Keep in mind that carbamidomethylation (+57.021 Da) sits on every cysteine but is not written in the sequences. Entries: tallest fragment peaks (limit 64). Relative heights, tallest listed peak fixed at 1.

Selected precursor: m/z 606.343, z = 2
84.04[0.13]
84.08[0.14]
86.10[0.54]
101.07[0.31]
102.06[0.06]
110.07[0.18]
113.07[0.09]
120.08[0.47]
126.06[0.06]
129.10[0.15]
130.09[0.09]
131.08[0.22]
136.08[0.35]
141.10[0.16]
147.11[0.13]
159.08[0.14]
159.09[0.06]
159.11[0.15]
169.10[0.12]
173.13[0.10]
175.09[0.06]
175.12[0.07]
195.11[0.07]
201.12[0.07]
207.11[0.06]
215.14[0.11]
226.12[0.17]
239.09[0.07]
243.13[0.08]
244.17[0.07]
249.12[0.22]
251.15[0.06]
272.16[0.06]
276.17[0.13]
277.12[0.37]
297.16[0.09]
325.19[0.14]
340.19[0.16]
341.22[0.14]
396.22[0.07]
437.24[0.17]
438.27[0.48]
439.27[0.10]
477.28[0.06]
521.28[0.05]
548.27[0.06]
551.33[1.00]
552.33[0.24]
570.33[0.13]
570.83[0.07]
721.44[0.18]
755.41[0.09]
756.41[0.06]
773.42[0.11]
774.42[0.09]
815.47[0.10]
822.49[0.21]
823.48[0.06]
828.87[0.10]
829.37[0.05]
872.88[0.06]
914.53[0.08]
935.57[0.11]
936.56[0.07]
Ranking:
#1 [+42.0106]-AIIPSHLAYGK, low
Neutral mass: 1210.671 Da
Fragment annotation: 147.11: y1 +K | 438.27: y4 +AYG | 551.33: y5 +L | 276.17: y5++ | 340.19: b3 +[+42.0106]-AII | 437.24: b4 +P | 129.10: y1-H2O | 110.07: imm. H | 136.08: imm. Y | 439.27: y4 13C | 552.33: y5 13C

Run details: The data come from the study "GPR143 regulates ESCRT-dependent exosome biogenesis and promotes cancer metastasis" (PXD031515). Sample origin: Homo sapiens. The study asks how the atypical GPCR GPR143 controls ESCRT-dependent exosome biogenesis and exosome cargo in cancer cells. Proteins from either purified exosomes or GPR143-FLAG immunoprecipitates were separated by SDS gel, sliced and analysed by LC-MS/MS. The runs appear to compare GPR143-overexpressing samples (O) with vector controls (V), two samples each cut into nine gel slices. Instrument: Q Exactive. Low-resolution MS/MS; allow 0.5 m/z on fragment masses.